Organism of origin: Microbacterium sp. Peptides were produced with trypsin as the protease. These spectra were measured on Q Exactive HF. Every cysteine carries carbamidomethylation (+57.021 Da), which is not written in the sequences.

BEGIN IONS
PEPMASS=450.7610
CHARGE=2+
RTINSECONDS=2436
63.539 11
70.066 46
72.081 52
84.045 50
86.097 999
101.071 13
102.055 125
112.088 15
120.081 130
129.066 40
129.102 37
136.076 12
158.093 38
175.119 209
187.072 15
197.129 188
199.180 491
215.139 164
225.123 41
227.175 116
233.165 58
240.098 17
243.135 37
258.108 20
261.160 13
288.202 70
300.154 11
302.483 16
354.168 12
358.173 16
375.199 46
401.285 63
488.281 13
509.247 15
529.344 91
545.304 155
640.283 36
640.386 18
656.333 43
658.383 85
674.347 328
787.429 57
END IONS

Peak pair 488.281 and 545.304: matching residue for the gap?
The gap amounts to 57.023; the matching residue is glycine (G) at residue mass 57.021.

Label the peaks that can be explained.
175.119	y1
375.199	y3
488.281	y4
545.304	y5
674.347	y6
787.429	y7
227.175	b2
158.093	y1-NH3
358.173	y3-NH3
656.333	y6-H2O
199.180	a2
187.072	int(EG)
215.139	int(LE-CO)
225.123	int(LE-H2O)
243.135	int(LE)
300.154	int(LEG)
84.045	E-H2O immonium
86.097	L/I immonium
102.055	E immonium
112.088	R-NH3 immonium

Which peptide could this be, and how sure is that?
LLEGLAER
Certainty: 99%

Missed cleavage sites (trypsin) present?
No.

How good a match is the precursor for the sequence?
The calculated value is m/z 450.7611, and the resulting error is -0.2 ppm.

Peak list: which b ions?
b2.

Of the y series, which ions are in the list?
y1, y3, y4, y5, y6 and y7.